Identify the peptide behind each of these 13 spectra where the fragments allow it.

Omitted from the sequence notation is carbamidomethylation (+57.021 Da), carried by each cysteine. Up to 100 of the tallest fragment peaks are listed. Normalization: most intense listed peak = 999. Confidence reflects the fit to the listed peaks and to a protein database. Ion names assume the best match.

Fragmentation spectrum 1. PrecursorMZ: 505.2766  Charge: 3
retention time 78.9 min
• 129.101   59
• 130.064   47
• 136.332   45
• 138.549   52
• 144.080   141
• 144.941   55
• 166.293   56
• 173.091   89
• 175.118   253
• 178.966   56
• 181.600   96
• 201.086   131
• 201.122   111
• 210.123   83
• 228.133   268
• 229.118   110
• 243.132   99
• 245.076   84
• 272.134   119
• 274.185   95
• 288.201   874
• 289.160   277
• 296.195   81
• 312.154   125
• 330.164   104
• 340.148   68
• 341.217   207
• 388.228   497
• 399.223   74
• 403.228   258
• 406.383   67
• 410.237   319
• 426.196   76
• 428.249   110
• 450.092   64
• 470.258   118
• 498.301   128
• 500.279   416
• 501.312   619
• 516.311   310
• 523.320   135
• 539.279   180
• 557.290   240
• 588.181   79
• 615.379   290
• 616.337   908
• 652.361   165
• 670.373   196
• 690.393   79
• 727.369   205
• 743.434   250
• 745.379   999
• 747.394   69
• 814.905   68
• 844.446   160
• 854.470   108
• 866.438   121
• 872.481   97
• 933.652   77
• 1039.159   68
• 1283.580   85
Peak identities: 175.118 y1 | 201.122 int SL | 210.123 b2-H2O | 228.133 b2 | 229.118 int VE | 243.132 int LE | 245.076 int ED | 272.134 y2-NH3 | 289.160 y2 | 312.154 int LES-H2O | 330.164 int LES | 341.217 b3 | 388.228 y3 | 470.258 b4 | 501.312 y4 | 539.279 b5-H2O | 557.290 b5 | 616.337 y5 | 652.361 b6-H2O | 670.373 b6 | 727.369 y6-H2O | 745.379 y6 | 844.446 y7
Interpretation: (+27.99)-AKLESLVEDLVNR
Confidence: 0.75
Close rivals: AK(+27.99)LESLVEDLVNR, probability 0.10
The peaks do not settle the modification site.

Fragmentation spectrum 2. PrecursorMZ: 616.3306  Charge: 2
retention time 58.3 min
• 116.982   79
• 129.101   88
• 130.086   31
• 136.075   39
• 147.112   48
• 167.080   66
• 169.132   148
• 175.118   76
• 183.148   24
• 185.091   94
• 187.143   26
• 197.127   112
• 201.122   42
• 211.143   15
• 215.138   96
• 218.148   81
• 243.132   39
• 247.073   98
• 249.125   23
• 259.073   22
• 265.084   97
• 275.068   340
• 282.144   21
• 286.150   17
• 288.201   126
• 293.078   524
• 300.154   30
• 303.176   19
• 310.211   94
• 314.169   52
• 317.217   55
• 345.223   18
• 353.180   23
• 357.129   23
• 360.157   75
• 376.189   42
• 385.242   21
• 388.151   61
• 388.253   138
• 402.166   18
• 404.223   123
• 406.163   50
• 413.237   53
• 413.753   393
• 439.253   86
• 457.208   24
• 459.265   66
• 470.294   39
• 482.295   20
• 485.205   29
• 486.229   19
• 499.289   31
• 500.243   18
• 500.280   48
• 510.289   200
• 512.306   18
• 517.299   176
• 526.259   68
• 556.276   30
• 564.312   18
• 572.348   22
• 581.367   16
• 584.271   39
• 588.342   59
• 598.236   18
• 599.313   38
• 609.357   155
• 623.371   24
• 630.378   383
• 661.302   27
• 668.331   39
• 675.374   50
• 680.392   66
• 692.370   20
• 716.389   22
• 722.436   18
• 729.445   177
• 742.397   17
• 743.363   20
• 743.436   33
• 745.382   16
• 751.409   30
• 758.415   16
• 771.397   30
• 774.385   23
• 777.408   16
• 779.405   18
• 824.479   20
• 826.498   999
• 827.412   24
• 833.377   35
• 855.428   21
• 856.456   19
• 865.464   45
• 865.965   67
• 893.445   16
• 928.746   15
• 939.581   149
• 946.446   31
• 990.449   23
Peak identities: 129.101 y1-H2O | 130.086 y1-NH3 | 147.112 y1 | 169.132 int PV-CO | 183.148 int LP-CO | 197.127 int PV | 201.122 y2-NH3 | 211.143 int LP | 215.138 int LE-CO | 218.148 y2 | 243.132 int LE | 265.084 a2 | 275.068 b2-H2O | 282.144 int EAV-H2O | 293.078 b2 | 300.154 int EAV | 310.211 int LPV | 314.169 int LEA | 317.217 y3 | 388.151 b3-H2O | 388.253 y4 | 406.163 b3 | 413.237 int VLEA | 413.753 y8++ | 439.253 int PVLE | 470.294 y9++ | 485.205 b4-H2O | 499.289 y5-H2O | 510.289 int PVLEA | 517.299 y5 | 584.271 b5-H2O | 609.357 int PVLEAV | 630.378 y6 | 729.445 y7 | 826.498 y8 | 939.581 y9
Interpretation: EM(+31.99)LPVLEAVAK
Confidence: 0.90

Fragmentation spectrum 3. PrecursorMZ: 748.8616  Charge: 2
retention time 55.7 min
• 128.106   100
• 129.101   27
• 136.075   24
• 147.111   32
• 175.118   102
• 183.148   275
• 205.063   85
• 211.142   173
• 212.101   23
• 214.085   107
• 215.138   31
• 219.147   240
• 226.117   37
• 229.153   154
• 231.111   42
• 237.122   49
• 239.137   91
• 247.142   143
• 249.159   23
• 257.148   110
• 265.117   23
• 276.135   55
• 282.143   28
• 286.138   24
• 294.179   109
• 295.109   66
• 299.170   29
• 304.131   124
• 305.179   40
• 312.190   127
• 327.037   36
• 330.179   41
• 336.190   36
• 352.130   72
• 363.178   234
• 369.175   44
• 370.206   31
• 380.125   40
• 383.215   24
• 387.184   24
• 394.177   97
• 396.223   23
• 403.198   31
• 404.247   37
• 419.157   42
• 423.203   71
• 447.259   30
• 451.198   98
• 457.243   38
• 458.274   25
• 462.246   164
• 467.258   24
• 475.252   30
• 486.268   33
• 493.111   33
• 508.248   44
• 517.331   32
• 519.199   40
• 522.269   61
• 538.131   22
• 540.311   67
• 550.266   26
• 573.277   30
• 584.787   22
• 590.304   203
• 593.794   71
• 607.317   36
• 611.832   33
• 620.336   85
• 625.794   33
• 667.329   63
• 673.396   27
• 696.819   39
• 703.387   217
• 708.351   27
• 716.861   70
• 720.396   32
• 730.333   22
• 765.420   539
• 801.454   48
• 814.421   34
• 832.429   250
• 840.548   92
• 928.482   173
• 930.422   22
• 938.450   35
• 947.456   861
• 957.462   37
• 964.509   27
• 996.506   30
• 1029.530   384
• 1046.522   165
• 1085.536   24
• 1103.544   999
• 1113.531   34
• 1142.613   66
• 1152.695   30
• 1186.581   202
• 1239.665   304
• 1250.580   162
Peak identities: 175.118 y1 | 205.063 int M(+15.99)G | 219.147 a2 | 247.142 b2 | 295.109 int FM(+15.99) | 304.131 int M(+15.99)GV | 330.179 b3-CH4SO | 352.130 int FM(+15.99)G | 363.178 y3 | 394.177 b3 | 419.157 int M(+15.99)GVD | 423.203 a4 | 451.198 b4 | 462.246 y4 | 486.268 b5-CH4SO | 522.269 a5 | 550.266 b5 | 573.277 y5-NH3 | 590.304 y5 | 593.794 y11-CH4SO++ | 625.794 y11++ | 703.387 y6 | 716.861 p-CH4SO++ | 730.333 b7-CH4SO | 814.421 y7-H2O | 832.429 y7 | 930.422 y8-NH3 | 947.456 y8 | 1046.522 y9 | 1085.536 y10-H2O | 1103.544 y10 | 1186.581 y11-CH4SO | 1250.580 y11
Interpretation: VFM(+15.99)GVDELQVGMR
Confidence: 0.99

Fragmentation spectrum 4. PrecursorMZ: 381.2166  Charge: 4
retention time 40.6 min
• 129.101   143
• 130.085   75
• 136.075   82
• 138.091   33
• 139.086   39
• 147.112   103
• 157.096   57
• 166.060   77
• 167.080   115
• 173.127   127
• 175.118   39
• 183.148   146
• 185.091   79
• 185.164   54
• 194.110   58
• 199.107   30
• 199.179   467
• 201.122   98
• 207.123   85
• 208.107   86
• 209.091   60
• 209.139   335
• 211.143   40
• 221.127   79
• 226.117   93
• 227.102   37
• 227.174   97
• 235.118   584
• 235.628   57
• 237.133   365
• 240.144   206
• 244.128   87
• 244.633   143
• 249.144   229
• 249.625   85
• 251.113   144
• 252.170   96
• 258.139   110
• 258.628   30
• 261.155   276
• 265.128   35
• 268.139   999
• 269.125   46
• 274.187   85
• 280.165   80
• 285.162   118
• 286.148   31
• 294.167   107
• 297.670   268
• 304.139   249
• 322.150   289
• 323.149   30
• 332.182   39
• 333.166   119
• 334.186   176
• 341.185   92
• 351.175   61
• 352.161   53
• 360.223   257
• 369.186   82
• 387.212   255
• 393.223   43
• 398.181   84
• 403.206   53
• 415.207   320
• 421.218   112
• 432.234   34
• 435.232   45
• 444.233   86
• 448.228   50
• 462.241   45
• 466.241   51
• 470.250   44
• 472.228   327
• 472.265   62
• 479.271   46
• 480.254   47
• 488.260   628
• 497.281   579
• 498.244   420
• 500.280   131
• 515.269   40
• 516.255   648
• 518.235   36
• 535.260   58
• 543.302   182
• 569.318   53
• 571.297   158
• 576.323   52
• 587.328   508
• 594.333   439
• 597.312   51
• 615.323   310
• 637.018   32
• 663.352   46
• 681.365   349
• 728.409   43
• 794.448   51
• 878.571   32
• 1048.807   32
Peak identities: 129.101 y1-H2O | 130.085 y1-NH3 | 147.112 y1 | 157.096 int SP-CO | 167.080 int SP-H2O | 173.127 int TV-CO | 185.091 int SP | 199.179 int LI-CO | 201.122 int TV | 207.123 int PH-CO | 208.107 b3++ | 209.139 int HV-CO | 227.174 int LI | 235.118 int PH | 237.133 int HV | 240.144 a2 | 244.128 y2-NH3 | 249.144 y4++ | 249.625 b4-H2O++ | 251.113 b2-NH3 | 258.628 b4++ | 261.155 y2 | 268.139 b2 | 297.670 y5++ | 304.139 int SPH-H2O | 322.150 int SPH | 332.182 y6-H2O++ | 334.186 int PHV | 341.185 y6++ | 351.175 int HVN | 360.223 y3 | 387.212 a3 | 398.181 b3-NH3 | 415.207 b3 | 421.218 int SPHV | 435.232 int ISPH | 448.228 int PHVN | 479.271 y4-H2O | 480.254 y4-NH3 | 488.260 a4 | 497.281 y4 | 498.244 b4-H2O | 516.255 b4 | 587.328 a5 | 594.333 y5 | 597.312 b5-H2O | 615.323 b5 | 663.352 y6-H2O | 681.365 y6 | 728.409 b6 | 794.448 y7
Interpretation: (-18.01)-ERFTVLISPHVNK
Confidence: 0.75

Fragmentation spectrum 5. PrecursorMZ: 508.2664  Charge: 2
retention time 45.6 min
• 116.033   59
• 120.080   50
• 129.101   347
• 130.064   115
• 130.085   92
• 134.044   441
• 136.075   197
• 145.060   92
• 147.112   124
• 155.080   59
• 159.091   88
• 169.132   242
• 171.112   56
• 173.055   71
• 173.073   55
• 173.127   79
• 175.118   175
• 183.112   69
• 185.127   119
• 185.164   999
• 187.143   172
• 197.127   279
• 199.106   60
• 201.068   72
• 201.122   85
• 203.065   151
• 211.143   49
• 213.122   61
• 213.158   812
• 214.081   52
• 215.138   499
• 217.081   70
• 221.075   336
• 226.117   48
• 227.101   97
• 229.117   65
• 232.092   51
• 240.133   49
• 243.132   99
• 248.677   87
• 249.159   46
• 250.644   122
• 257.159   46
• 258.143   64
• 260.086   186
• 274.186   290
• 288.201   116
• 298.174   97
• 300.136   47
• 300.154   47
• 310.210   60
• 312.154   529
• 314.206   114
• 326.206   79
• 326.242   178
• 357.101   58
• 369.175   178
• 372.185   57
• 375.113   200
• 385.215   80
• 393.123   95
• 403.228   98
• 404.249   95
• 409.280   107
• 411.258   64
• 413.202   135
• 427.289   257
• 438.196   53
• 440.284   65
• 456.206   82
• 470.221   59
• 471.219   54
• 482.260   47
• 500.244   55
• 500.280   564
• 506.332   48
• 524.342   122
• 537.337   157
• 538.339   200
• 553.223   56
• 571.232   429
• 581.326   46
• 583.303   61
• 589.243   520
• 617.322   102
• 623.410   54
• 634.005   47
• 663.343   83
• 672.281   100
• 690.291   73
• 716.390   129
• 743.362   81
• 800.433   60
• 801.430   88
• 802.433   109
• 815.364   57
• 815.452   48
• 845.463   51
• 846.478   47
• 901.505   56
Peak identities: 116.033 y1-H2O | 134.044 y1 | 185.164 a2 | 203.065 y2-H2O | 213.158 b2 | 221.075 y2 | 260.086 y3-H2O | 298.174 int TPV | 312.154 int PVD | 314.206 int VIT | 326.242 b3 | 369.175 int PVDG | 375.113 y4-H2O | 393.123 y4 | 409.280 b4-H2O | 411.258 int VITP | 413.202 int TPVD | 427.289 b4 | 456.206 int PVDGS | 506.332 b5-H2O | 524.342 b5 | 571.232 y6-H2O | 589.243 y6 | 623.410 b6 | 672.281 y7-H2O | 690.291 y7
Interpretation: LVITPVDGSD
Confidence: 0.99

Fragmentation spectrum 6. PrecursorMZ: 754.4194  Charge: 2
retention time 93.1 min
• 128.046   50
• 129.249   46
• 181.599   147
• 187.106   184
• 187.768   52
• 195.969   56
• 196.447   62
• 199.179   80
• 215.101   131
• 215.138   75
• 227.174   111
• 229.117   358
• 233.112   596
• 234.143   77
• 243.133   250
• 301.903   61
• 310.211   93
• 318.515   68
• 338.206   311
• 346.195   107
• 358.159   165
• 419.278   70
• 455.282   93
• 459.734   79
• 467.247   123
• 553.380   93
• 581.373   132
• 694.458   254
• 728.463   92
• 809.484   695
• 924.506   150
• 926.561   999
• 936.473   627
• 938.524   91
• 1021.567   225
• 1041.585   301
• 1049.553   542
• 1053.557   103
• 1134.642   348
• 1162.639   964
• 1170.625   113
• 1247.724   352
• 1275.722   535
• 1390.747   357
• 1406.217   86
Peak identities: 199.179 int LL-CO | 215.101 y2-H2O | 215.138 int LE-CO | 227.174 int LL | 229.117 int LD | 233.112 y2 | 243.133 int LE | 310.211 a3 | 338.206 b3 | 346.195 y3 | 358.159 int LED | 455.282 int LLLD | 459.734 b8-H2O++ | 467.247 b4 | 581.373 int PTRLL | 694.458 int PTRLLL | 728.463 y6 | 926.561 y8 | 936.473 b8 | 1021.567 a9 | 1041.585 y9 | 1049.553 b9 | 1134.642 a10 | 1162.639 b10 | 1170.625 y10 | 1247.724 a11 | 1275.722 b11 | 1390.747 b12
Interpretation: (-18.01)-ELLEDPTRLLLDV
Confidence: 0.65

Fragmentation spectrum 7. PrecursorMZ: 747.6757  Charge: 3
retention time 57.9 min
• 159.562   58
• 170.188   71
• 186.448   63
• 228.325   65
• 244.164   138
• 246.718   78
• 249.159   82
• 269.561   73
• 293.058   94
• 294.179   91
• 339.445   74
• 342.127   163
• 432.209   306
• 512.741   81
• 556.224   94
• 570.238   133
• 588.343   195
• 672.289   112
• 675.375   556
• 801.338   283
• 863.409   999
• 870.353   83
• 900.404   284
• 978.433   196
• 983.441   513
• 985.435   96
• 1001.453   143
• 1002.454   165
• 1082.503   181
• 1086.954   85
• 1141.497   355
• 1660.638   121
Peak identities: 249.159 a2 | 294.179 y2 | 342.127 int DPQ(+0.98) | 432.209 y7++ | 570.238 int PQ(+0.98)DVE | 672.289 b5 | 801.338 b6 | 863.409 y7 | 900.404 b7 | 978.433 y8 | 983.441 b8-H2O | 1001.453 b8 | 1002.454 b8 13C | 1082.503 b9-H2O | 1141.497 y9
Interpretation: LYHEEEVTVYDPQ(+0.98)DVEFK
Confidence: 0.80

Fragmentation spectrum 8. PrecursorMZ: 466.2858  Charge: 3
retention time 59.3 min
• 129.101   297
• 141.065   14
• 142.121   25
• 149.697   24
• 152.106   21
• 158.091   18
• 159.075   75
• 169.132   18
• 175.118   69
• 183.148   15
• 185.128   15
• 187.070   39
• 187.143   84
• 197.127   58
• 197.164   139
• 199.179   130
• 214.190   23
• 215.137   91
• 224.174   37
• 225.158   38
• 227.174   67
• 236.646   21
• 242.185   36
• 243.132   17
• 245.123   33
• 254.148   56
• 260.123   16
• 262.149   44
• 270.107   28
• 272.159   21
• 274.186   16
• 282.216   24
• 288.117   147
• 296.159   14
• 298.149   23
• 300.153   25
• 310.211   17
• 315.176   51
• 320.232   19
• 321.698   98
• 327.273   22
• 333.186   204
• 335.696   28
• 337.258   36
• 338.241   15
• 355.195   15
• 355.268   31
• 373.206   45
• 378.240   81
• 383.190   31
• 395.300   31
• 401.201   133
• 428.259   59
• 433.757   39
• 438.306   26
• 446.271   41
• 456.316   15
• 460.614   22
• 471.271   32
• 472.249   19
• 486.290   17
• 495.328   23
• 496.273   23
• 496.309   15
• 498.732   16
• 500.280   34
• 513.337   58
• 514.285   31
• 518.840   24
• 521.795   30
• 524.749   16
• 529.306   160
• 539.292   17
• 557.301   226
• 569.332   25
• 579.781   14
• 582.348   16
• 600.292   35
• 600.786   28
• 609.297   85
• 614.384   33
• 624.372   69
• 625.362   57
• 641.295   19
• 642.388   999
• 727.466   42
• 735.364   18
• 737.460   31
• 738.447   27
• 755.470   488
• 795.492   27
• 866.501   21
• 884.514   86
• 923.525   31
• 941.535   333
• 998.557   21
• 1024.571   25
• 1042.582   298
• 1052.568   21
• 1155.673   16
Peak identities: 141.065 int TG-H2O | 158.091 y1-NH3 | 159.075 int TG | 169.132 b3-H2O++ | 175.118 y1 | 185.128 int LA | 187.070 int GE | 187.143 int LT-CO | 197.127 int LT(-18.01) | 199.179 int LL-CO | 214.190 a2 | 215.137 int LT | 224.174 b2-H2O | 225.158 b2-NH3 | 227.174 int LL | 242.185 b2 | 243.132 int EL | 245.123 y2-NH3 | 254.148 int LTG-H2O | 262.149 y2 | 270.107 int TGE-H2O | 272.159 int LTG | 288.117 int TGE | 300.153 int GEL | 310.211 int LLT(-18.01) | 315.176 y3-H2O | 327.273 a3 | 333.186 y3 | 337.258 b3-H2O | 338.241 b3-NH3 | 355.195 int T(-18.01)LAS | 355.268 b3 | 401.201 int LTGE | 428.259 y4-H2O | 433.757 y8-H2O++ | 438.306 b4-H2O | 446.271 y4 | 456.316 b4 | 460.614 p-NH3+++ | 471.271 y9++ | 495.328 b5-H2O | 496.309 b5-NH3 | 513.337 b5 | 521.795 y10++ | 529.306 y5 | 569.332 y11-H2O++ | 624.372 b6-H2O | 866.501 y8-H2O | 884.514 y8 | 923.525 y9-H2O | 941.535 y9 | 1024.571 y10-H2O | 1042.582 y10 | 1155.673 y11
Interpretation: KLLTGELLT(-18.01)LASR
Confidence: 0.90

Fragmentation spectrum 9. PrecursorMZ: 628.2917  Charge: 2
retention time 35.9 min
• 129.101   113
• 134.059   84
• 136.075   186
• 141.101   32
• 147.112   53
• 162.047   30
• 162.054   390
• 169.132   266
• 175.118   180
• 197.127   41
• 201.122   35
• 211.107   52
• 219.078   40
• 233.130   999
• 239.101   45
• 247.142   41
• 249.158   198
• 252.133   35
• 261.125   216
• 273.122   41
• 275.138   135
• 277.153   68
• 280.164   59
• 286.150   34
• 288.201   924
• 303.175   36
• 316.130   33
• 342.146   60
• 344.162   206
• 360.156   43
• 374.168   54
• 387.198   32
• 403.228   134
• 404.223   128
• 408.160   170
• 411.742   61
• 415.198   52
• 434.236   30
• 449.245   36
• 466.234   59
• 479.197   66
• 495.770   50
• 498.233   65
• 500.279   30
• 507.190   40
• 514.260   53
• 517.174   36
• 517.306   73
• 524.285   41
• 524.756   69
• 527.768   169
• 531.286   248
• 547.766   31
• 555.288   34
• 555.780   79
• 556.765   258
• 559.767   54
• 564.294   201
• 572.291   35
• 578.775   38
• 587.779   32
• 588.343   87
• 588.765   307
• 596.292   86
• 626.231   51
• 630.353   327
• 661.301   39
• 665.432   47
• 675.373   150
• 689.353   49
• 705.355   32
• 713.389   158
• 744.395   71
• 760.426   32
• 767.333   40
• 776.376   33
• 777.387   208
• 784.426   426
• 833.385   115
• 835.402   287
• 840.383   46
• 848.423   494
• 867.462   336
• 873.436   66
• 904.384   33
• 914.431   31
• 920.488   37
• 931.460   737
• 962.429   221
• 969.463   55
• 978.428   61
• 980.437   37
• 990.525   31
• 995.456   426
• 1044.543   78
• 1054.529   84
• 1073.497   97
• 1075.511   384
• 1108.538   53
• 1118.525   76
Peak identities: 175.118 y1 | 288.201 y2 | 403.228 y3 | 408.160 b3 | 479.197 b4 | 514.260 y4-NH3 | 531.286 y4 | 596.292 p-CH4SO++ | 626.231 b5 | 630.353 y5 | 661.301 b6-CH4SO | 713.389 y6-CH4SO | 777.387 y6 | 784.426 y7-CH4SO | 848.423 y7 | 904.384 b8-CH4SO
Interpretation: MIM(+31.99)AM(+15.99)VQDIR
Confidence: 0.70
Close rivals: M(+31.99)IMAM(+15.99)VQDIR, probability 0.15
The peaks do not settle the modification site.

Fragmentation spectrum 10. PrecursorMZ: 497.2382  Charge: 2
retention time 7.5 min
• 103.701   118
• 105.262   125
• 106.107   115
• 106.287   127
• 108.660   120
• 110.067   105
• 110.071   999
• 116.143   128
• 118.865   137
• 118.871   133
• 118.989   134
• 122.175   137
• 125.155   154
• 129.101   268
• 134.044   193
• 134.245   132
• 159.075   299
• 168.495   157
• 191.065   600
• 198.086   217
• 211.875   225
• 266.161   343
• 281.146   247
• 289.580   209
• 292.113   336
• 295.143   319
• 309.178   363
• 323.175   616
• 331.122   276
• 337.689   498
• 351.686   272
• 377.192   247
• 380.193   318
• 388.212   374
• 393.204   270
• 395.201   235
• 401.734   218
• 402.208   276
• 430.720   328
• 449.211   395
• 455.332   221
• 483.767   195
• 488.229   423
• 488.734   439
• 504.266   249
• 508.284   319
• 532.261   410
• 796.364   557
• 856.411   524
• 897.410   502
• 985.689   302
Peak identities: 110.071 Imm-H | 134.044 y1 | 159.075 int GT | 191.065 y2 | 266.161 b2 | 292.113 y3 | 323.175 b5++ | 331.122 y4-H2O | 351.686 b6++ | 377.192 b3-H2O | 380.193 int EHL | 393.204 b7-H2O++ | 395.201 b3 | 402.208 b7++ | 430.720 b8++ | 488.229 p-H2O++ | 488.734 p-H2O++ 13C | 504.266 a4 | 508.284 int KEHL | 532.261 b4 | 856.411 y8
Interpretation: HKEHLGTGD
Confidence: 0.99

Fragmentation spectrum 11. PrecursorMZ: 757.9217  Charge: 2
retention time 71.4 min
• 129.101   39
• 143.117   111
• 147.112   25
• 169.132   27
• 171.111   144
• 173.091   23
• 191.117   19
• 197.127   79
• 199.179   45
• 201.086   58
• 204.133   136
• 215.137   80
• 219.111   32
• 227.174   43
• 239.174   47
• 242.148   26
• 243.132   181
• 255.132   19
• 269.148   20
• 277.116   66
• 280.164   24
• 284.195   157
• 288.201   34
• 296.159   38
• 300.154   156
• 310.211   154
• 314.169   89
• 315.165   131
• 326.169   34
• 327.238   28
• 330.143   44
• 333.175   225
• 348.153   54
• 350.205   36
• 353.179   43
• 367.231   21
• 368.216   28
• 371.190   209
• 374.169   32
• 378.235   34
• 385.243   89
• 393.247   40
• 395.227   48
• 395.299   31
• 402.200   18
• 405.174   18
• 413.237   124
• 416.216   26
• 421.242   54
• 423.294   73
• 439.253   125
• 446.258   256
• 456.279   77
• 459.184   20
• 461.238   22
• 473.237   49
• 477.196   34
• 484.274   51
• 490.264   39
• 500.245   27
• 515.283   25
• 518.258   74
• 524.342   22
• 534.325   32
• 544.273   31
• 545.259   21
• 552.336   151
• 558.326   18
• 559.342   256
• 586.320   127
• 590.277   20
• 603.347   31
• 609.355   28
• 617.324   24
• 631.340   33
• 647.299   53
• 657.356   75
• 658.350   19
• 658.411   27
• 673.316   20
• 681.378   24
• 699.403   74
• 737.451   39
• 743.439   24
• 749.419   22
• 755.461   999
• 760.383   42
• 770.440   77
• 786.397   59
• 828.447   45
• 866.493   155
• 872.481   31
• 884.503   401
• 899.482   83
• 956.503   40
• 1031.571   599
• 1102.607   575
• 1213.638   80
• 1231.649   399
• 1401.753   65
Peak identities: 129.101 y1-H2O | 143.117 a2 | 147.112 y1 | 169.132 int PV-CO | 171.111 b2 | 173.091 int Q(+0.98)A-CO | 191.117 int AF-CO | 197.127 int PV | 199.179 int LI-CO | 201.086 int Q(+0.98)A | 204.133 y2 | 215.137 int IQ(+0.98)-CO | 219.111 int AF | 227.174 int LI | 243.132 int IQ(+0.98) | 277.116 int FE | 284.195 b3 | 300.154 int GIQ(+0.98) | 310.211 int PVL | 314.169 int IQ(+0.98)A | 315.165 y3-H2O | 326.169 int EPV | 333.175 y3 | 348.153 int Q(+0.98)AF | 371.190 int GIQ(+0.98)A | 374.169 int FEP | 378.235 y7++ | 385.243 a4 | 395.227 b4-H2O | 413.237 b4 | 423.294 int PVLI | 439.253 int EPVL | 446.258 y4 | 456.279 a5 | 461.238 int IQ(+0.98)AF | 473.237 int FEPV | 477.196 int Q(+0.98)AFE | 484.274 b5 | 552.336 int PVLIE | 559.342 y5 | 603.347 a6 | 609.355 int PVLIEG | 631.340 b6 | 658.411 y6 | 737.451 y7-H2O | 755.461 y7 | 760.383 b7 | 866.493 y8-H2O | 884.503 y8 | 956.503 b9 | 1031.571 y9 | 1102.607 y10 | 1213.638 y11-H2O | 1231.649 y11 | 1401.753 y13
Interpretation: LGIQ(+0.98)AFEPVLIEGK
Confidence: 0.99

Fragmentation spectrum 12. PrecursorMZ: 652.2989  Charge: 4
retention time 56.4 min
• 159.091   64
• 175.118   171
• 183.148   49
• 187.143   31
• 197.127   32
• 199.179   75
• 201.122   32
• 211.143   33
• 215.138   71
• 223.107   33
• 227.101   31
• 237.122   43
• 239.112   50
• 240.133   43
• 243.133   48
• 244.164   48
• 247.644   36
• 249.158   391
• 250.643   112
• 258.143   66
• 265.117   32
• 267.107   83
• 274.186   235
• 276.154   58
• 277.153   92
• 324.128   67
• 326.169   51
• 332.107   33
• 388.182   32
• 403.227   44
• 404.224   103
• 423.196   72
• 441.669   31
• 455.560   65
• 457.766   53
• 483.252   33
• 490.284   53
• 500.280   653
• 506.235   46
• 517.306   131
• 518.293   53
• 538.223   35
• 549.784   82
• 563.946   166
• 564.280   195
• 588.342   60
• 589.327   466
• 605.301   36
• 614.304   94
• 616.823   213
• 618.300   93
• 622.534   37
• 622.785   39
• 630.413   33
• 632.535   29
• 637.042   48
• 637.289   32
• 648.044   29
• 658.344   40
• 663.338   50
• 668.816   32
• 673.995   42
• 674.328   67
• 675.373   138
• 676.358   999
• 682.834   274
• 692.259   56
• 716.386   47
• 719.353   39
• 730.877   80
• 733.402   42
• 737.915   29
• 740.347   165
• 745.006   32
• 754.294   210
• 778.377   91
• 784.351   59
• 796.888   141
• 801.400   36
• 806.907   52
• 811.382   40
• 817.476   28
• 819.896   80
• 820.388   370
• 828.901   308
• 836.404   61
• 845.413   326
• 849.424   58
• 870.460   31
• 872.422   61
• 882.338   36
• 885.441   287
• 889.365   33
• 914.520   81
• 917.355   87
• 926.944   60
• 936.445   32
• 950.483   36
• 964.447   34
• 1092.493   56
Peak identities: 175.118 y1 | 239.112 a2 | 247.644 y3++ | 267.107 b2 | 324.128 b3 | 326.169 int PLD | 332.107 int DTD | 423.196 b4 | 455.560 y11+++ | 506.235 int GEYR | 538.223 b5 | 549.784 y9++ | 563.946 y14+++ | 564.280 y14+++ 13C | 605.301 y10-H2O++ | 614.304 y10++ | 618.300 y15+++ | 648.044 p-NH3++++ | 682.834 y11++ | 719.353 y6-H2O | 740.347 y12++ | 754.294 b7 | 796.888 y13++ | 836.404 y14-H2O++ | 845.413 y14++ | 889.365 a8 | 917.355 b8 | 926.944 y15++ | 1092.493 y18++
Interpretation: (+27.99)-THGVDTDYPLDHEFITGGEYRR
Confidence: 0.55
Close rivals: T(+27.99)HGVDTDYPLDHEFITGGEYRR, probability 0.30
The peaks do not settle the modification site.

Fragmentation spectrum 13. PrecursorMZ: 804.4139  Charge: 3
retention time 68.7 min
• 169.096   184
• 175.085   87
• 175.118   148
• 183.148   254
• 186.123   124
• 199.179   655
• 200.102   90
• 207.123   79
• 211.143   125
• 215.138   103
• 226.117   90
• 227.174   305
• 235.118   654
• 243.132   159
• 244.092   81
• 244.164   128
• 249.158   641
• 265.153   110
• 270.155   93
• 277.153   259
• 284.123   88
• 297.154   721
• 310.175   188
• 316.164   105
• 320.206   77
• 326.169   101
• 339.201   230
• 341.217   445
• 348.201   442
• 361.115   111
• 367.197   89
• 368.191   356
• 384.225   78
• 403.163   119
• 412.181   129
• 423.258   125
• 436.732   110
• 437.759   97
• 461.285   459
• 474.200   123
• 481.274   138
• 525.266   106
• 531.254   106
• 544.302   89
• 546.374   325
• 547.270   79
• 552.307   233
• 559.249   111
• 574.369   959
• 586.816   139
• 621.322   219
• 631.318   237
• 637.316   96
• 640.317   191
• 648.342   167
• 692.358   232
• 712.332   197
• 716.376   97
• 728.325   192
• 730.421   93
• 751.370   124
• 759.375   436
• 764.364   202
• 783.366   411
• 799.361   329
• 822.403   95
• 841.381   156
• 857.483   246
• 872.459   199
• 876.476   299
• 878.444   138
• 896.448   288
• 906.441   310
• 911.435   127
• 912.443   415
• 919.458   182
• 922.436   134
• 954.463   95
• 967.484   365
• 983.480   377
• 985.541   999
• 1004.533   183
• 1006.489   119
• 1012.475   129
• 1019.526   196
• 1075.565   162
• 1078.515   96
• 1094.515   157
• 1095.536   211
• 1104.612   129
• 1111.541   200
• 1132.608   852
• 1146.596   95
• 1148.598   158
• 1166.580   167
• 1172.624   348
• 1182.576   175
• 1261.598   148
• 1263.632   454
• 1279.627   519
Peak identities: 199.179 a2 | 227.174 b2 | 284.123 int PAD | 310.175 y2 | 348.201 int LPH | 361.115 int ACE | 384.225 int AQAL | 403.163 int CEL | 412.181 int PADQ | 423.258 y3 | 461.285 b4 | 474.200 int LACE | 546.374 a5 | 559.249 int PADQF | 574.369 b5 | 631.318 y11-H2O++ | 640.317 y11++ | 712.332 y5 | 783.366 y6 | 857.483 b8 | 878.444 y7-H2O | 896.448 y7 | 967.484 y8 | 985.541 b9 | 1078.515 y9-NH3 | 1095.536 y9 | 1104.612 a10 | 1132.608 b10 | 1166.580 y10 | 1279.627 y11
Interpretation: LLPHIPADQFP(+15.99)AQALACELYK
Confidence: 0.55

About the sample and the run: The digest was prepared with trypsin. The fragmentation method was HCD, and the measurements were made on Orbitrap Fusion Lumos.